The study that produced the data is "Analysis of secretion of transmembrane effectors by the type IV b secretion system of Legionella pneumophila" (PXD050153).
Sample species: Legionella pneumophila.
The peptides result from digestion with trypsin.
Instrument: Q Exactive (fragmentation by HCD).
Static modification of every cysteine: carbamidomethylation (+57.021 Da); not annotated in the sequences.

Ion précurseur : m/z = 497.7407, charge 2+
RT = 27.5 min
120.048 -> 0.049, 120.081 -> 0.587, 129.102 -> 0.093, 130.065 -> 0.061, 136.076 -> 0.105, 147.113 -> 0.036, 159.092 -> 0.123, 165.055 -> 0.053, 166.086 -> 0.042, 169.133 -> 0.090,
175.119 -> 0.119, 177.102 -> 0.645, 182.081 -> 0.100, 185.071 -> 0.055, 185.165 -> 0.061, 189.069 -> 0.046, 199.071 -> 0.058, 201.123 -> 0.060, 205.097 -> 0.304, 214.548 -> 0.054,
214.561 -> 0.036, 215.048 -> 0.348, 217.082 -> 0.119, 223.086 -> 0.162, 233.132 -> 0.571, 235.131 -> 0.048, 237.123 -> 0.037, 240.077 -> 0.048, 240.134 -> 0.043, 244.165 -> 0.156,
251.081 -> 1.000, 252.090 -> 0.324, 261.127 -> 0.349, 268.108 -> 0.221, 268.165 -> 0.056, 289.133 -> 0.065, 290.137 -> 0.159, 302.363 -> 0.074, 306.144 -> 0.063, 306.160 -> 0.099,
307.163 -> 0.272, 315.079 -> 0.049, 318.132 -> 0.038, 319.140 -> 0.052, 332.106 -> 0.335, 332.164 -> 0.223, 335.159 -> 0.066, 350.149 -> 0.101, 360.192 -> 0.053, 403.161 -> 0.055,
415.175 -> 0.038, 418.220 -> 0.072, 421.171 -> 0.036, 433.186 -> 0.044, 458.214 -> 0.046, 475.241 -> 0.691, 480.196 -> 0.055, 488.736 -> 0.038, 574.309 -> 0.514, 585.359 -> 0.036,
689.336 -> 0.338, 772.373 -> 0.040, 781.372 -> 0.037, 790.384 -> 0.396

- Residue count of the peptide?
  Residue count: 9.

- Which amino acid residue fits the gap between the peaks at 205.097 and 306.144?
  Between the peaks lies a gap of 101.047, matching threonine (T), for which the residue mass is 101.048.

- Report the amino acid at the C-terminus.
  Arginine (R)

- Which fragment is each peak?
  {"475.241": "y_4+", "177.102": "a_2+", "120.081": "imm. F", "574.309": "y_5+", "790.384": "y_7+", "689.336": "y_6+", "205.097": "b_2+", "159.092": "imm. W", "175.119": "y_1+", "418.220": "y_3+", "306.144": "b_3+", "403.161": "b_4-H2O+", "458.214": "y_4-NH3+", "772.373": "y_7-H2O+", "488.736": "precursor-H2O++", "421.171": "b_4+"}

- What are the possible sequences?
  GFTDVGGWR, very high